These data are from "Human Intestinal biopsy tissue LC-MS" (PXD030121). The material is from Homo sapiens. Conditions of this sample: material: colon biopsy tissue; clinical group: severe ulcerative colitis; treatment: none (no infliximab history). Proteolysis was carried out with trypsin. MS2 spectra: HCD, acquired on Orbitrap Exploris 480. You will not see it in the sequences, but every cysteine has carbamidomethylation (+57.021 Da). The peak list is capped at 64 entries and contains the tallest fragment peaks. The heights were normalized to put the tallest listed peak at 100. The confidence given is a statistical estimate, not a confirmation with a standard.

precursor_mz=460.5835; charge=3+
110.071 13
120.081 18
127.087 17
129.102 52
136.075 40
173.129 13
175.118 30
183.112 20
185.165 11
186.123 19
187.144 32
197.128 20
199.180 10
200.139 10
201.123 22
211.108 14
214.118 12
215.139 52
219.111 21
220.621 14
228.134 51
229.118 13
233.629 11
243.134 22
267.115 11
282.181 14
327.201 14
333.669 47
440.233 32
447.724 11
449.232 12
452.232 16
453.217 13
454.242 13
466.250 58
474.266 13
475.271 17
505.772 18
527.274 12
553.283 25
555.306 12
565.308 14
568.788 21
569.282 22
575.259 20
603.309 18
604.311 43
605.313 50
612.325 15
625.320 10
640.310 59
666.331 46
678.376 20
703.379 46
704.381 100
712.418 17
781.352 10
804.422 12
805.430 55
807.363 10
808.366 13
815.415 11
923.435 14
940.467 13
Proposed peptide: not identified
Precursor neutral mass: 1378.729 Da